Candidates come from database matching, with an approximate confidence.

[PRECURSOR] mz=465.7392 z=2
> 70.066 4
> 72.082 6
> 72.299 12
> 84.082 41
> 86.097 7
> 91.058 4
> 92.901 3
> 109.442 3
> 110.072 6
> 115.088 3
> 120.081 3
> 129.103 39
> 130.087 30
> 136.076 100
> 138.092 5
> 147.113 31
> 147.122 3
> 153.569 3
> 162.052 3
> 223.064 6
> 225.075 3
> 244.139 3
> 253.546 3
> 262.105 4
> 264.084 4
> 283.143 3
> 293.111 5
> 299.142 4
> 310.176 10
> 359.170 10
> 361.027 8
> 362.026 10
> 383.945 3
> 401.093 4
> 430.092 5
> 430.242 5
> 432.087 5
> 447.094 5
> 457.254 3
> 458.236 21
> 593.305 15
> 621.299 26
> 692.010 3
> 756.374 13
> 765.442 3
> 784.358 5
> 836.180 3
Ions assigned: V immonium = 72.082, K-NH3 immonium = 84.082, y1-H2O = 129.103, y1-NH3 = 130.087, Y immonium = 136.076, y1 = 147.113, b2 = 244.139, y2 = 310.176, b3 = 359.170, a4 = 430.242, b4 = 458.236, a5 = 593.305, b5 = 621.299, b6 = 784.358
Peptide: SRDVYYK [confident, 98%]
PTMs: none | Molecular formula: C42H63N11O13 | Backbone bonds with an ion: 5 of 6 | From protein: Cytochrome ubiquinol oxidase subunit I (NITMOv2_3643, A0A0K2GGF2) | Protein positions: 51-57 | Residues the ladder does not order: S1-R2

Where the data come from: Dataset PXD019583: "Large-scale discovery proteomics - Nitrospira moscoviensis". Material from Nitrospira moscoviensis was analysed. Conditions of this sample: strain: M-1; genome: NZ_CP011801.1; material: cells; medium: NOB mineral salts medium with nitrite; setting: membrane bioreactor, steady state; extract: membrane protein fraction (DDM solubilised). Protease for the digest: trypsin. Mass spectrometer: Q Exactive.